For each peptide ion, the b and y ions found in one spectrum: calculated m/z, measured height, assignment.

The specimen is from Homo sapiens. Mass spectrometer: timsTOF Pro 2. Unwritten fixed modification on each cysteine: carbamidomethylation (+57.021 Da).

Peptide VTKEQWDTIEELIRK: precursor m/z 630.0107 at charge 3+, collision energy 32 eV
303.214 45 y2
394.237 48 y6++
416.298 50 y3
458.261 45 b4
494.740 75 b8++
529.382 45 y4
586.320 50 b5
658.425 70 y5
715.886 100 y11++
772.399 9 b6
780.407 73 y12++
787.467 79 y6
844.454 94 y13++
871.460 35 b14++
894.978 60 y14++
900.551 74 y7
988.473 36 b8
1001.599 61 y8
1101.557 73 b9
1116.626 29 y9

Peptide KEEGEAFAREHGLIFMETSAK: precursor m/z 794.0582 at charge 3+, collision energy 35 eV
387.187 53 b3
406.230 28 y4
535.272 63 y5
573.251 41 b5
666.313 32 y6
784.397 76 b14++
795.409 100 y14++
813.381 28 y7
904.462 6 y16++
1062.015 49 y19++
1096.571 16 y10
1126.536 53 y20++

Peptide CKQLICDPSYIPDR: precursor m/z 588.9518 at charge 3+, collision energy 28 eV
387.199 60 y3
402.199 45 b6++
417.191 74 b3
424.219 41 y7++
459.712 45 b7++
500.283 45 y4
508.239 57 b8++
530.276 46 b4
633.286 100 b10++
643.360 20 b5
663.346 20 y5
689.828 41 b11++
750.378 21 y6
803.390 33 b6
847.431 30 y7
918.417 21 b7
962.458 42 y8
1102.502 26 b9
1122.488 24 y9
1265.565 51 b10

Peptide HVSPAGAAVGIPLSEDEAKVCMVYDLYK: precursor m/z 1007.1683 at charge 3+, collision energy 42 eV
324.167 60 b3
538.287 50 y4
620.315 34 b7
691.352 26 b8
701.350 54 y5
759.870 61 y12++
800.419 52 y6
847.442 38 b10
960.526 39 b11
981.963 7 y16++
1087.031 58 y18++
1115.542 61 y19++
1190.558 37 y9
1200.595 50 y21++
1300.143 25 y24++
1348.669 26 y25++
1355.664 68 b26++
1392.185 100 y26++

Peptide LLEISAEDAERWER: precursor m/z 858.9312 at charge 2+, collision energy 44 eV
304.162 74 y2
356.218 58 b3
469.302 97 b4
490.241 77 y3
556.334 57 b5
646.342 76 y4
756.414 52 b7
846.422 100 y6
871.441 68 b8
1227.622 10 b11

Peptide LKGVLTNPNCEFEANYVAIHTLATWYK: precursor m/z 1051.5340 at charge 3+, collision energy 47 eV
496.255 58 y3
510.269 81 y8++
511.360 60 b5
602.330 49 y10++
612.408 70 b6
668.340 41 y5
726.451 55 b7
781.424 38 y6
790.417 62 y13++
825.936 80 y14++
844.409 68 b15++
882.472 49 y7
937.547 35 b9
975.475 49 b17++
1010.993 44 b18++
1019.531 8 y8
1132.615 77 y9
1136.065 22 b20++
1165.549 62 y19++
1186.589 36 b21++
1203.652 45 y10
1214.076 85 y20++
1243.131 49 b22++
1271.097 96 y21++
1302.720 21 y11
1321.621 100 y22++
1329.173 37 b24++
1378.163 56 y23++
1422.213 73 b25++
1502.731 34 b13
1503.745 44 b26++

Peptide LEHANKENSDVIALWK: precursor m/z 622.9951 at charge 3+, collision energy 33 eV
333.192 31 y2
380.193 47 b3
411.709 48 b7++
446.276 54 y3
468.730 71 b8++
512.246 32 b9++
517.313 100 y4
569.760 58 b10++
619.294 62 b11++
630.397 47 y5
675.836 55 b12++
693.368 21 b6
711.355 47 b13++
729.466 25 y6
744.396 30 y13++
767.897 50 b14++
812.926 54 y14++
822.410 13 b7
844.493 24 y7
860.936 6 b15++
877.447 35 y15++
931.525 32 y8
936.453 26 b8
1045.568 29 y9
1138.512 14 b10
1174.610 33 y10
1421.702 45 b13
1534.786 5 b14

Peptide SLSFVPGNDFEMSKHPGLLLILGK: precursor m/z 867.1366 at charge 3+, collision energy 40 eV
317.218 44 y3
430.302 25 y4
435.224 48 b4
534.292 86 b5
543.386 36 y5
631.345 43 b6
770.361 47 b14++
887.417 26 b16++
923.629 35 y9
956.522 80 y17++
985.032 66 y18++
1033.559 100 y19++
1060.688 55 y10
1064.505 49 b10
1083.093 50 y20++
1156.627 51 y21++
1200.143 60 y22++

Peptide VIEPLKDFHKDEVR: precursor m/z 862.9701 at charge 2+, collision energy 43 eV
342.202 95 b3
403.230 100 y3
552.339 58 b5
783.411 49 y6
795.461 100 b7
930.479 76 y7
1045.506 35 y8
1079.588 83 b9
1173.601 66 y9
1207.683 92 b10
1286.685 22 y10
1322.710 59 b11
1383.738 65 y11
1451.753 44 b12
1512.781 45 y12

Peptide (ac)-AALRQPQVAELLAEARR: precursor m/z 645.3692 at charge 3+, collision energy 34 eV
402.257 42 y3
404.227 46 b7++
414.756 100 y7++
453.761 37 b8++
454.277 13 b4
489.280 42 b9++
514.796 22 y9++
531.300 38 y4
553.801 47 b10++
582.336 29 b5
602.337 42 y5
666.885 55 b12++
676.886 51 y12++
715.421 45 y6
740.915 42 y13++
802.444 36 b15++
807.447 13 b7
828.505 18 y7
880.494 54 b16++
906.516 25 b8
957.548 32 y8
977.553 27 b9
1028.585 35 y9
1106.595 41 b10
1219.679 53 b11
1255.712 11 y11
1532.843 23 b14